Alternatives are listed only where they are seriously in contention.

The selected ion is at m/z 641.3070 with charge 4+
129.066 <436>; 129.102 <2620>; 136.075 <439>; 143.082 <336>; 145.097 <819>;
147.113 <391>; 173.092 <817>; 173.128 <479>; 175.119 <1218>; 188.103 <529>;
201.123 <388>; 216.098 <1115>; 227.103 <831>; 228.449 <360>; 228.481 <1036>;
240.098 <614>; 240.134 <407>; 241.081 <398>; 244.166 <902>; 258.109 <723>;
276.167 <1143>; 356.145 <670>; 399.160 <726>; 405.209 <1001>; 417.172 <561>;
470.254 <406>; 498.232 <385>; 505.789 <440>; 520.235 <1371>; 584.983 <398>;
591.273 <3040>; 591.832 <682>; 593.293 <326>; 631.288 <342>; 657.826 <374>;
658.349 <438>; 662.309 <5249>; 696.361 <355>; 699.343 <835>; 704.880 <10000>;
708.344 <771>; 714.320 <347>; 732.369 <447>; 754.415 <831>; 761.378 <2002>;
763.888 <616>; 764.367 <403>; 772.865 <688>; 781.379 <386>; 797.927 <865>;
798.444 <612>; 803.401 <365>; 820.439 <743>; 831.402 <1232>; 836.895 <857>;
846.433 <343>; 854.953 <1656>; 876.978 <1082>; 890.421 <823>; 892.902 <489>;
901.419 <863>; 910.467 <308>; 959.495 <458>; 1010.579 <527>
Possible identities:
- KQVCGDSIKPEETEQEVAADETR (very high)
Chemical formula: C104H172N30O43S; Calculated monoisotopic mass: 2561.1915 Da; Precursor error: +2.9 ppm; Backbone bonds with an ion: 14 of 22; Protein: Target of EGR1 protein 1 (TOE1, Q96GM8); Residues: 368-390; Protein's organism: Homo sapiens; Neutral mass: 2561.199 Da
Explained peaks:
| m/z | ion |
|---|---|
| 662.309 | y6+ |
| 591.273 | y5+ |
| 761.378 | y7+ |
| 520.235 | y4+ |
| 831.402 | b8+ |
| 175.119 | y1+ |
| 276.167 | y2+ |
| 405.209 | y3+ |
| 901.419 | b16++ |
| 836.895 | b15++ |
| 699.343 | b13-H2O++ |
| 890.421 | y8+ |
| 708.344 | b13++ |
| 258.109 | int(AAD) |
| 772.865 | b14++ |
| 356.145 | int(PEE) |
| 892.902 | b16-NH3++ |
| 959.495 | b9+ |
| 240.134 | b2-NH3+ |
| 657.826 | b12++ |
| 803.401 | a8+ |
| 631.288 | b6+ |

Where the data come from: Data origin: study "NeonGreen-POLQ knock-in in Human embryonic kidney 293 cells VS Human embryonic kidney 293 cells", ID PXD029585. The sample was obtained from Homo sapiens. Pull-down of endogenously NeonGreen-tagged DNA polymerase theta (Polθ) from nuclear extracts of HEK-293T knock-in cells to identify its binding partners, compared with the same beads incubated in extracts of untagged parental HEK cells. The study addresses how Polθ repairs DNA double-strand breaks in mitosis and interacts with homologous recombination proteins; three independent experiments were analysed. Sample conditions: strain: HEK-293T; material: nuclear extract; extract: mNeonGreen-Trap immunoprecipitation. The protein sample was treated with trypsin for digestion. The measurements used Orbitrap Exploris 480 as the mass spectrometer and HCD for fragmentation.